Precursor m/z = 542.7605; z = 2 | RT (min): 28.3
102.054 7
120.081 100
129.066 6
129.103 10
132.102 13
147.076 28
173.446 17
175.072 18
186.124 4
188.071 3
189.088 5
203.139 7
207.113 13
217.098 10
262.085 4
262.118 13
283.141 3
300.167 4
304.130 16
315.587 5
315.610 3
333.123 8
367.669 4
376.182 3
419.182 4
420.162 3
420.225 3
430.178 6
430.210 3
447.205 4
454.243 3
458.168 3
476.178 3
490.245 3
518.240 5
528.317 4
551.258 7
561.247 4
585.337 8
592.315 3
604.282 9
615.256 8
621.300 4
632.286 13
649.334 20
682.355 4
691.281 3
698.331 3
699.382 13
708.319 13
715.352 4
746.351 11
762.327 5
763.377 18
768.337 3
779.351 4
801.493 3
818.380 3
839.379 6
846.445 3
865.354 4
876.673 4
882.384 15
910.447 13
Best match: SSFNGKM[+15.9949]NAL, probability 0.99
Formula: C45H73N13O16S; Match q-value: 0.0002
Fragment annotation:
102.054 7 ?
120.081 100 Imm-F
129.066 6 ?
129.103 10 ?
132.102 13 y1+
147.076 28 a2+
173.446 17 ?
175.072 18 b2+
186.124 4 internal-GK
188.071 3 ?
189.088 5 ?
203.139 7 y2+
207.113 13 ?
217.098 10 ?
262.085 4 internal-M[+15.9949]N
262.118 13 internal-FN
283.141 3 ?
300.167 4 internal-NGK
304.130 16 b3-H2O+
315.587 5 ?
315.610 3 ?
333.123 8 internal-M[+15.9949]NA
367.669 4 ?
376.182 3 ?
419.182 4 ?
420.162 3 ?
420.225 3 ?
430.178 6 ?
430.210 3 ?
447.205 4 internal-NGKM[+15.9949]
454.243 3 ?
458.168 3 ?
476.178 3 b5-NH3+
490.245 3 ?
518.240 5 ?
528.317 4 y5-CH4SO+
551.258 7 ?
561.247 4 ?
585.337 8 y6-CH4SO+
592.315 3 y5+
604.282 9 ?
615.256 8 ?
621.300 4 b6+
632.286 13 ?
649.334 20 y6+
682.355 4 ?
691.281 3 ?
698.331 3 ?
699.382 13 y7-CH4SO+
708.319 13 ?
715.352 4 ?
746.351 11 y7-NH3+
762.327 5 ?
763.377 18 y7+
768.337 3 b7+
779.351 4 ?
801.493 3 ?
818.380 3 b8-CH4SO+
839.379 6 ?
846.445 3 y8-CH4SO+
865.354 4 b8-NH3+
876.673 4 ?
882.384 15 b8+
910.447 13 y8+

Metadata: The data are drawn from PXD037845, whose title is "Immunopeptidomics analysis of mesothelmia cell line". Sample: Homo sapiens. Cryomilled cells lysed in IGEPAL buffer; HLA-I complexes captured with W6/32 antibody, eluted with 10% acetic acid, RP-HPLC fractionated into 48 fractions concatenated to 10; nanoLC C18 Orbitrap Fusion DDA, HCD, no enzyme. No protease was used to prepare these peptides. Mass spectrometer used: Orbitrap Fusion.